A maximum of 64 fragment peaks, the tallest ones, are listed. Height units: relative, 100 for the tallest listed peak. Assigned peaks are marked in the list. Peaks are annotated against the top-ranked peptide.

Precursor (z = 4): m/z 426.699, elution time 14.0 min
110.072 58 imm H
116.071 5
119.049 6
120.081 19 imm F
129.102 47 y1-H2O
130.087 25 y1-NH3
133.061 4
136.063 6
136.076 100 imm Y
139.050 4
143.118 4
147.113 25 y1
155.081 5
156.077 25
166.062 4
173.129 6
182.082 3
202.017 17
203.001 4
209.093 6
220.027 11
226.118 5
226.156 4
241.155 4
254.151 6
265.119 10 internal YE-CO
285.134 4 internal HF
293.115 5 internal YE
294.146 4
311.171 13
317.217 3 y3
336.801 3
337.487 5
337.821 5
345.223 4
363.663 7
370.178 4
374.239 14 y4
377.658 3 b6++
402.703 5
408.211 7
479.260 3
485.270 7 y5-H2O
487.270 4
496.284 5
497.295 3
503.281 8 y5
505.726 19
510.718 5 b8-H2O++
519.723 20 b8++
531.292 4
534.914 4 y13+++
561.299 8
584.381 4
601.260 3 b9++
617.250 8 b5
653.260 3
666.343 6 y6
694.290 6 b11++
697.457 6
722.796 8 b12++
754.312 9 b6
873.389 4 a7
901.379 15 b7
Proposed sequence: TDREDHFHYEGGIK [high, 99%]
Mods: none
Elemental formula: C74H106N22O25
Calculated monoisotopic mass: 1702.7699 Da
Share of listed intensity explained: 63%
Backbone bonds with an ion: 10 of 13
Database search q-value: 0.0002
Measured neutral mass: 1702.767 Da

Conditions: Digested with trypsin. Mass spectrometer Q Exactive, fragmentation HCD.